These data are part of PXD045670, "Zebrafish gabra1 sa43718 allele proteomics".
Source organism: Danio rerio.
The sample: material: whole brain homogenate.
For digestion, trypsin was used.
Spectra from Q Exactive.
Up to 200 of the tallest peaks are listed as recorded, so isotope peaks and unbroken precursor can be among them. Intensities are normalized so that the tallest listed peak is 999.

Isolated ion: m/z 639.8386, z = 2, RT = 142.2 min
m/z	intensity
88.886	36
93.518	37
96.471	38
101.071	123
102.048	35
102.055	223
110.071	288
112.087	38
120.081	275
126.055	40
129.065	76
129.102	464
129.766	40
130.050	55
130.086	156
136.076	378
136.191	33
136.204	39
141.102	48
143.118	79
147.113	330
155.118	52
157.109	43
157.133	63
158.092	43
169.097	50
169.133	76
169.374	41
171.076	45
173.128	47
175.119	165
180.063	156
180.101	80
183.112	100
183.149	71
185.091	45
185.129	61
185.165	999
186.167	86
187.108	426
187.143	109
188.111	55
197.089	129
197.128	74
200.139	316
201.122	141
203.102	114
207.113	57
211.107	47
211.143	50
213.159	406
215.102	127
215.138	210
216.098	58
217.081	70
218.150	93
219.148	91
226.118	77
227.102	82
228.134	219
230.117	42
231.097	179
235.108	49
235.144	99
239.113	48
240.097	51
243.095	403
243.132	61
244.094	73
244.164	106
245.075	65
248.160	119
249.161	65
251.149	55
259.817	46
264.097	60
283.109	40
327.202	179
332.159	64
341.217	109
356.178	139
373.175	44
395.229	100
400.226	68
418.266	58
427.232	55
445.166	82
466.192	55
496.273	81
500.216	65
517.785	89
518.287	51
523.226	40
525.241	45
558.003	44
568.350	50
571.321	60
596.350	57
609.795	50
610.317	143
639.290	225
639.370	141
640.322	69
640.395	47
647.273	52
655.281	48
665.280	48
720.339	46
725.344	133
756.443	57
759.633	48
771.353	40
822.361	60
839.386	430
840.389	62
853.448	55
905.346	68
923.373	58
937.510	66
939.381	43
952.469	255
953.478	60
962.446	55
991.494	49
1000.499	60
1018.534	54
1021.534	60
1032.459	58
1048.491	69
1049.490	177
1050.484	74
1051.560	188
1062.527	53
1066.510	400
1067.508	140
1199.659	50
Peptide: VLNLNDNTFTK
Assignment confidence: near certain
Other candidates: none in contention
Explained intensity: 36% | Source protein: Ran GTPase-activating protein 1 (rangap1a, Q08BV5) | Position in protein: 240-250 | Organism: Danio rerio | Observed mass: 1277.663 Da | Residues the ladder does not order: V1-L2
Annotation:
- 185.165: a2
- 129.102: y1-H2O
- 839.386: y7
- 213.159: b2
- 1066.510: y9
- 147.113: y1
- 120.081: imm F
- 952.469: y8
- 327.202: b3
- 1049.490: y9-NH3
- 130.086: y1-NH3
- 610.317: y5
- 1067.508: y9 M+1
- 725.344: y6
- 248.160: y2
- 341.217: LNL internal
- 395.229: y3
- 186.167: a2 M+1
- 445.166: NDNT internal
- 496.273: y4
- 1048.491: y9-H2O
- 840.389: y7 M+1
- 822.361: y7-NH3
- 953.478: y8 M+1
- 525.241: y9-NH3^2+